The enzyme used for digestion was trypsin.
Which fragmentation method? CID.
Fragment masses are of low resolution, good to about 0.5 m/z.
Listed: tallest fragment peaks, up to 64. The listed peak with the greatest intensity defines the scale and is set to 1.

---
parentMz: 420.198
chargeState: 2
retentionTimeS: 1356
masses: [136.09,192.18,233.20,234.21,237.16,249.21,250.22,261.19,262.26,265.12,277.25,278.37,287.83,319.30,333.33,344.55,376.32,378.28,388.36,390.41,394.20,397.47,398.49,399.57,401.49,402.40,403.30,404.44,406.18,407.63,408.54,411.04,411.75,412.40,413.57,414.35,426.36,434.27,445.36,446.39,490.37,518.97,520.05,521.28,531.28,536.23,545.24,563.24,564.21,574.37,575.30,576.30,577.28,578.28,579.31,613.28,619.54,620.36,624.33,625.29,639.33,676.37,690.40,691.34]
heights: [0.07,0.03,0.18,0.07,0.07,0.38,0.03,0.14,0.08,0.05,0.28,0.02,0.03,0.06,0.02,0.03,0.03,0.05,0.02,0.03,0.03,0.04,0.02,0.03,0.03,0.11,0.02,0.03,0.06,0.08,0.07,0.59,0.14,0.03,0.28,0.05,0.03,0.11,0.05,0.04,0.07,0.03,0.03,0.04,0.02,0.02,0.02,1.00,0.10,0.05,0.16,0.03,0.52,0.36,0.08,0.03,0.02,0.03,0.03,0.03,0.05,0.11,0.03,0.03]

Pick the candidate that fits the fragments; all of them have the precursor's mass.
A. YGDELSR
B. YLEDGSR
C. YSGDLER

Which one? B, YLEDGSR. Per candidate, the matched b and y ions number 4 for A, 9 for B and 2 for C.

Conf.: 0.98
Matched peaks:
249.21 a2
277.25 b2
319.30 y3
378.28 a3
406.18 b3
411.04 prec-H2O++
434.27 y4
521.28 b4
545.24 y5-H2O
563.24 y5
564.21 y5 iso1
676.37 y6